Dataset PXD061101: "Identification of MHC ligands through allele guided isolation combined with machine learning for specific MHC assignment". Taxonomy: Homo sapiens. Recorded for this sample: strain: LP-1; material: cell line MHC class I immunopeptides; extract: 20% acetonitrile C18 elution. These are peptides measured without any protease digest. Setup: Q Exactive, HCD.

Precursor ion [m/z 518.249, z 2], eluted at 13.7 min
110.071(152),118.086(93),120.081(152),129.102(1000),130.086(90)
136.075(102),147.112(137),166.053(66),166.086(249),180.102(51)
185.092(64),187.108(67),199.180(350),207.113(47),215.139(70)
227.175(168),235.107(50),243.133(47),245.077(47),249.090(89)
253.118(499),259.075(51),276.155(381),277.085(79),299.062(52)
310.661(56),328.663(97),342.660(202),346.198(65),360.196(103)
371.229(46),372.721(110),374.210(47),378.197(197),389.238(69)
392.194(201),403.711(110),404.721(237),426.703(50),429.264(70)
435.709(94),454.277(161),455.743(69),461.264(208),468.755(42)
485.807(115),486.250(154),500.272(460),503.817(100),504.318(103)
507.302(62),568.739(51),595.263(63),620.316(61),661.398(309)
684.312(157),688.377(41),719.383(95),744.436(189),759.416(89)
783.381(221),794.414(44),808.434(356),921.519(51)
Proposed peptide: M[+15.9949]EAKHAVSF
Posterior probability: 0.99
Alternative assignments: nothing close
Chemical formula: C45H70N12O14S
Matched intensity: 30%
Backbone bonds with an ion: 5 of 8
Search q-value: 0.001
Organism: Homo sapiens
Precursor neutral mass: 1034.483 Da
Assigned peaks: [(110.07, "Imm-H"), (120.08, "Imm-F"), (166.09, "y1"), (235.11, "y2-H2O"), (249.09, "a2"), (253.12, "y2"), (259.08, "b2-H2O"), (277.09, "b2"), (342.66, "b6^2+"), (392.19, "b7^2+"), (426.70, "b8-H2O^2+"), (435.71, "b8^2+"), (486.25, "p-CH4SO^2+"), (595.26, "b5-H2O"), (620.32, "b6-CH4SO"), (684.31, "b6"), (688.38, "y6"), (719.38, "b7-CH4SO"), (759.42, "y7"), (783.38, "b7")]